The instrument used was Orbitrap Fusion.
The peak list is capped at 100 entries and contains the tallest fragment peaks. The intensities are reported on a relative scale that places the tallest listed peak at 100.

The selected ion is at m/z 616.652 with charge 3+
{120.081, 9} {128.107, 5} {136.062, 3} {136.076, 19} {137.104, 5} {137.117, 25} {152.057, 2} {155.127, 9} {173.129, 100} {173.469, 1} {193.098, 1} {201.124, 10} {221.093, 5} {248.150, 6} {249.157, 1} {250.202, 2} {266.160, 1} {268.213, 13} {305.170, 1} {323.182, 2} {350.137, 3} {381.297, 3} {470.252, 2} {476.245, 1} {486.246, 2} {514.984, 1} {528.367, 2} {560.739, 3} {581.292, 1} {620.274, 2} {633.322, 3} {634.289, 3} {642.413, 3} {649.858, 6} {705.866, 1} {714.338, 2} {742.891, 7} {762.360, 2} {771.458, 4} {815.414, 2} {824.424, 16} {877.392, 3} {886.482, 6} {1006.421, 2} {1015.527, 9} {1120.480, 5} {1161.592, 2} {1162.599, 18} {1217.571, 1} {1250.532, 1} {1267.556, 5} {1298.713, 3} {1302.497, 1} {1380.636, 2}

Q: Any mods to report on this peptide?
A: Yes, the peptide has a heavy SILAC label on K6 and a heavy SILAC label on K15.

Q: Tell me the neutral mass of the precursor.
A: 1846.934 Da, calculated as (m/z − 1.00728) × 3.

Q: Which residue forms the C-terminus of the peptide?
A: Lysine, written K.

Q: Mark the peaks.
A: y1 +K(+8) 155.127, y2 +L 268.213, y3 +I 381.297, y4 +F 528.367, y5 +N 642.413, y6 +E 771.458, y7 +D 886.482, y8 +E 1015.527, y9 +F 1162.599, y10 +K(+8) 1298.713, y10++ 649.858, y12++ +GE 742.891, y13++ +Y 824.424, b2 +SI 201.124, y1-H2O 137.117, y2-H2O 250.202, y11-NH3++ 705.866, b7-H2O 815.414, a2 173.129, internal YG-CO 193.098, internal YG 221.093, internal EK(+8)-H2O 248.150, internal EK(+8) 266.160, internal GEK(+8)-H2O 305.170, internal GEK(+8) 323.182, internal YGE 350.137, internal GEK(+8)F 470.252, internal YGEK(+8) 486.246, immonium F 120.081, immonium Y 136.076, internal EK(+8)-H2O isotope 249.157

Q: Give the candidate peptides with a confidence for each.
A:
* SIYGEK(+8)FEDENFILK(+8) (confidence 99%)

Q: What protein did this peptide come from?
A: Peptidyl-prolyl cis-trans isomerase A (PPIA, P62937), residues 77 to 91.

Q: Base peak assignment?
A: Identity of m/z 173.129: a2 - the first 2 residues (SI), charge 1+, minus CO.

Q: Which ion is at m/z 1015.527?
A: m/z 1015.527 is due to y8, that is, the last 8 residues (EDENFILK), charge 1+.